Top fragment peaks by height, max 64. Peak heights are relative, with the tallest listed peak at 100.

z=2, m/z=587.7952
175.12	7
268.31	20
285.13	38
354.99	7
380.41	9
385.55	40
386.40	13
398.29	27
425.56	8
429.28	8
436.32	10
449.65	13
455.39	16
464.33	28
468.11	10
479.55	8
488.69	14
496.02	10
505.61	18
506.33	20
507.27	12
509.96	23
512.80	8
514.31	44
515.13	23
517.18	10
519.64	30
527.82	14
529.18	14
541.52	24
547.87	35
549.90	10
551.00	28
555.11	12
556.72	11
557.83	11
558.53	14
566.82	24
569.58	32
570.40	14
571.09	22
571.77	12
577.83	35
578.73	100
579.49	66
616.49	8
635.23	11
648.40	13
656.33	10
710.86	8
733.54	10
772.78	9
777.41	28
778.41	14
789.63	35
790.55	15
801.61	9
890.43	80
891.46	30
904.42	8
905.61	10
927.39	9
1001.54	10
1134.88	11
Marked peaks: y6 648.40, y7 +E 777.41, y8 +I 890.43, y9²⁺ +H 514.31, b2 +FH 285.13, b3 +I 398.29, b5 +EE 656.33, prec-H2O²⁺ 578.73, y7 iso1 778.41, y8 iso1 891.46
Best hit: FHIEEEGSVK
Confidence: almost certain, 99%
Chemical formula: C52H79N13O18
Share of listed intensity explained: 30%
Backbone bonds with an ion: 5 of 9
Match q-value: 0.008
Taxon: Serendipita vermifera
Observed mass: 1173.576 Da

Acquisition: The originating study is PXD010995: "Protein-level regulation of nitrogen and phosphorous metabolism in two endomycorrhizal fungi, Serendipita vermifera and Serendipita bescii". Species: Serendipita vermifera MAFF 305830. Conditions of this sample: method: 2D LC-MS/MS, LTQ Orbitrap. Proteolysis: trypsin. Fragment tolerance: 0.5 m/z.